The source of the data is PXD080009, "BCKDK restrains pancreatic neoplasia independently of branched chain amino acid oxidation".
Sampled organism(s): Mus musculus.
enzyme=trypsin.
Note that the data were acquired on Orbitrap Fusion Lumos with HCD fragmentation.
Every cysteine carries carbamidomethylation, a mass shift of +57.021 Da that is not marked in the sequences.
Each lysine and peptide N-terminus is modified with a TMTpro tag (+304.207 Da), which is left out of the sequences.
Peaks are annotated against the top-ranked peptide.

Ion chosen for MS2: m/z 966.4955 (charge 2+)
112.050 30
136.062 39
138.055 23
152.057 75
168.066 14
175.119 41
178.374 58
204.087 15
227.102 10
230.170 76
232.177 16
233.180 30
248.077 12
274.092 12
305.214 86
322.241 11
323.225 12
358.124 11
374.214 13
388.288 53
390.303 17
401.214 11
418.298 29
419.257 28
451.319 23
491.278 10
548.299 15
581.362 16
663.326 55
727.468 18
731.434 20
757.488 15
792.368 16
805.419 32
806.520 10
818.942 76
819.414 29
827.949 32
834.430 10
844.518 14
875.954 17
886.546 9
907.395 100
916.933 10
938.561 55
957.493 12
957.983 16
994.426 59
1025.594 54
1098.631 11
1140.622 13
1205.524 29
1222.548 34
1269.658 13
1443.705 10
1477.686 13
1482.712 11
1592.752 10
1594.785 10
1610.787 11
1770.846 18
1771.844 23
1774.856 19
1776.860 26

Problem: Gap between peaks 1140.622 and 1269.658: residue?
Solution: The gap amounts to 129.036; the matching residue is glutamate (E) at residue mass 129.043.

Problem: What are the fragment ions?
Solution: y3 +KLY 727.468; y5 +PN 938.561; y6 +S 1025.594; y7 +D 1140.622; y8 +E 1269.658; b1 +N 419.257; b2 +E 548.299; b3 +D 663.326; b4 +E 792.368; b5 +D 907.395; b6 +S 994.426; b8 +PN 1205.524; b9^2+ +K 819.414; b10^2+ +L 875.954; precursor-H2O^2+ 957.493; precursor-NH3^2+ 957.983; SPNK internal 731.434; PNKL internal 757.488; intact tag 305.214

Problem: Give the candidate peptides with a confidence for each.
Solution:
  NEDEDSPNKLY	almost certain

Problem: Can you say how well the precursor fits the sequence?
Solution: We calculate m/z 966.4957, so the error is -0.3 ppm.

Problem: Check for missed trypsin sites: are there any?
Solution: 1: after K9.

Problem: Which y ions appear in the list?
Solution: y3, y5, y6, y7 and y8.